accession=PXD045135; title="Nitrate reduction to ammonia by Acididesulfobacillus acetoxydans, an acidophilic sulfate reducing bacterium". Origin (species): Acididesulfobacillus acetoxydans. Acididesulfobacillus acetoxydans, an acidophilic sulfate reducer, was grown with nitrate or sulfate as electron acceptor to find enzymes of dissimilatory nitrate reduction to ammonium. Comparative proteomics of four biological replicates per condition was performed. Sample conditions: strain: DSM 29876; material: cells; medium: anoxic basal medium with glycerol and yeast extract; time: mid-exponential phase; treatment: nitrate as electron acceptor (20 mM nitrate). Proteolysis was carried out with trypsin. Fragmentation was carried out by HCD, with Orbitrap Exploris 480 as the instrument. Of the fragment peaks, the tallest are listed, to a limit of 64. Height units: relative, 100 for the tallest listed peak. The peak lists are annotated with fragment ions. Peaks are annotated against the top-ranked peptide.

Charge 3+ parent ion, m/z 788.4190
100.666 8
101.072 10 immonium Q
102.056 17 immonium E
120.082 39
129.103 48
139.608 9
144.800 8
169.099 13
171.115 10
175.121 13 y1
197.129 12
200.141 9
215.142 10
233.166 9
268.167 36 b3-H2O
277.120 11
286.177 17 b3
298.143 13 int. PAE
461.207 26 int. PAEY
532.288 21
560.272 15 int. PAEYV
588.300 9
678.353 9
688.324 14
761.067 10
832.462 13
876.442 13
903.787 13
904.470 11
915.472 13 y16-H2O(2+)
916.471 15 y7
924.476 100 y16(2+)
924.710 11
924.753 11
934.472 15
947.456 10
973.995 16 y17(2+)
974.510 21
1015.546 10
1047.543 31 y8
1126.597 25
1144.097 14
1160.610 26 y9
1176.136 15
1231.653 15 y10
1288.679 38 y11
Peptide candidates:
1) ATIMVPAEYVGAIMELNQEKR: 90%
PTMs: none
Chemical formula: C103H171N27O32S2
Monoisotopic mass: 2362.2025 Da
Precursor mass error: +13.8 ppm
Source protein: Elongation factor 4 (lepA, A0A8S0XA00)
Taxon: Acididesulfobacillus acetoxydans
Observed mass: 2362.235 Da